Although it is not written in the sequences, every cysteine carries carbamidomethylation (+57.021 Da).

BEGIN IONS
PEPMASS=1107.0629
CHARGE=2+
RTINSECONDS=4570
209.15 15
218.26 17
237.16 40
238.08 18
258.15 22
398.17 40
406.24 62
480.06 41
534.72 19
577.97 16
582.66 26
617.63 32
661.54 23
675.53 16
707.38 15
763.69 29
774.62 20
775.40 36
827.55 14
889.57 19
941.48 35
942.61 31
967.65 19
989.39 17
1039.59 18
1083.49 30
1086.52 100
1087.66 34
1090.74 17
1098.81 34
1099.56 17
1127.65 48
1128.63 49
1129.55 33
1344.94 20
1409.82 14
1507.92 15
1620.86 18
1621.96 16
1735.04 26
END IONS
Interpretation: HVGADLNYAWPTAQIAVMGAK
ID confidence: 90%
Molecular formula: C100H153N27O28S
Precursor error: +0.6 ppm
Share of listed intensity explained: 46%
Bonds covered: 8 of 20
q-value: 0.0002
Measured neutral mass: 2212.111 Da
Order not shown by the fragments: H1-V2, G3-D5, Y8-A9, P11-V17, M18-G19, A20-K21
Assigned peaks: 218.26 y2; 406.24 y4; 1086.52 y11; 1620.86 y15; 237.16 b2; 480.06 b5; 707.38 b7; 941.48 b9; 1127.65 b10; 258.15 y3-NH3; 1507.92 b14-NH3; 209.15 a2; 1099.56 a10; 989.39 y10 or y19++; 1087.66 y11 isotope; 1621.96 y15 isotope

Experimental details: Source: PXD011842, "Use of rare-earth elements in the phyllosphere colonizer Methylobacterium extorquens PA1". In terms of species, the sample is from Methylorubrum extorquens PA1. Sample details: strain: PA1; material: bacterial cells. Digestion enzyme: trypsin. Instrument: Orbitrap Fusion (fragmentation by HCD). Low-resolution MS/MS; allow 0.5 m/z on fragment masses.